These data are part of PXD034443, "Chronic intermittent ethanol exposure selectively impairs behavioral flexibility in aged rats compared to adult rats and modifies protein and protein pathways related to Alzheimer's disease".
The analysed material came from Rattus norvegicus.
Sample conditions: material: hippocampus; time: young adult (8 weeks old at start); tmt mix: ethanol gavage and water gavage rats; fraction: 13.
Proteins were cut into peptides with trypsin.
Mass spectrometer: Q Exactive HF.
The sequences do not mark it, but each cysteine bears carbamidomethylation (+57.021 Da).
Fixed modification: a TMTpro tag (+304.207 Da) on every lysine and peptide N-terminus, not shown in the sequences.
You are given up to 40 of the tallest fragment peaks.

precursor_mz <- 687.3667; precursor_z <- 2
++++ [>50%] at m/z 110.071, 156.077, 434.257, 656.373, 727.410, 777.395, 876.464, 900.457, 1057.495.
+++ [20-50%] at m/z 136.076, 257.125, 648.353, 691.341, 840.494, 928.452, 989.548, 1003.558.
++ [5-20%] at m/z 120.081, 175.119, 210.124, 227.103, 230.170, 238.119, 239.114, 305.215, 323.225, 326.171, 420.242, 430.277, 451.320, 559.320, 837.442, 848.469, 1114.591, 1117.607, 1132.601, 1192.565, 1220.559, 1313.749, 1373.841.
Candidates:
1) DLDEVLQTH: near certain
Molecular formula: C53[13C]7H97N13[15N]2O21
Mass error: +2.1 ppm
Cleavages seen: 7 of 8
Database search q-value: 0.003
Protein match: Ribosome maturation protein SBDS (Sbds, Q5RK30)
Taxon: Rattus norvegicus
Specificity: one end was not made by the enzyme
Residues whose order the peaks leave open: L2-D3
Peak identities: H immonium (110.071), y1 (156.077), y2-H2O (239.114), y2 (257.125), whole tag (305.215), b1 (420.242), b3 (648.353), b4 (777.395), a5 (848.469), b5 (876.464), b6 (989.548), b7 (1117.607)